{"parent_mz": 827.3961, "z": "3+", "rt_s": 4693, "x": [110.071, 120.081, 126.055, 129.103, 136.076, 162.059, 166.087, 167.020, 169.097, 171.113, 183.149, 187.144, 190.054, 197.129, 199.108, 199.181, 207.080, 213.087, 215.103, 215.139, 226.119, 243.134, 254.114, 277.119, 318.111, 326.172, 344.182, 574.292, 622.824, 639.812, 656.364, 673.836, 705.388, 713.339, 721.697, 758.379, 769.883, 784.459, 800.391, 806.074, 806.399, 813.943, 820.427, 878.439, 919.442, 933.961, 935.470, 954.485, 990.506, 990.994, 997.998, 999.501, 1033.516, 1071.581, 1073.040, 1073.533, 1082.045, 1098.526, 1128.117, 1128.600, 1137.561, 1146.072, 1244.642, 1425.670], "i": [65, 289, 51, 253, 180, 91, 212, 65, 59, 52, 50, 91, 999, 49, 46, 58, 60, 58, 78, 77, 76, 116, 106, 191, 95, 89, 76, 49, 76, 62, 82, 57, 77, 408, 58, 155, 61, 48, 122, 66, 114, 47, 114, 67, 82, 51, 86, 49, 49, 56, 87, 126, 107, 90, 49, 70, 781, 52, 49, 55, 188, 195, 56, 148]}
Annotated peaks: 166.087 (y1) | 1244.642 (y9) | 622.824 (y9++) | 954.485 (y14++) | 997.998 (y15++) | 1033.516 (y16++) | 1082.045 (y17++) | 721.697 (y17+++) | 1146.072 (y18++) | 190.054 (b1) | 318.111 (b2) | 277.119 (y2-H2O) | 1073.040 (y17-H2O++) | 1073.533 (y17-NH3++) | 1137.561 (y18-NH3++) | 254.114 (b2-CH4SO) | 162.059 (a1) | 169.097 (int. PA) | 215.139 (int. IE-CO) | 226.119 (int. QP) | 243.134 (int. IE) | 120.081 (Imm-F) | 136.076 (Imm-Y)
Peptide candidates:
* [+42.0106]-M[+15.9949]QPASAKWYDRRDYVFIEF: 90%
Matched intensity: 54%
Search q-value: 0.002
Protein match: Prostaglandin E synthase 3 (PTGES3, Q15185)
Protein positions: 1-19
Organism: Homo sapiens
Observed mass: 2479.166 Da

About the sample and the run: Species in the dataset: Escherichia coli and Homo sapiens. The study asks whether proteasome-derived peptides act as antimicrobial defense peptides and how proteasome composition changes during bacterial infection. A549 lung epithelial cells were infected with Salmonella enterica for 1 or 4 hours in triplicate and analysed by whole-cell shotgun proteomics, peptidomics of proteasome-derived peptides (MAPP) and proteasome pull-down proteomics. Sample details: strain: A549; material: cells. Take into account that no protease digestion was applied to these peptides. Acquisition details: instrument Orbitrap Exploris 480, fragmentation HCD.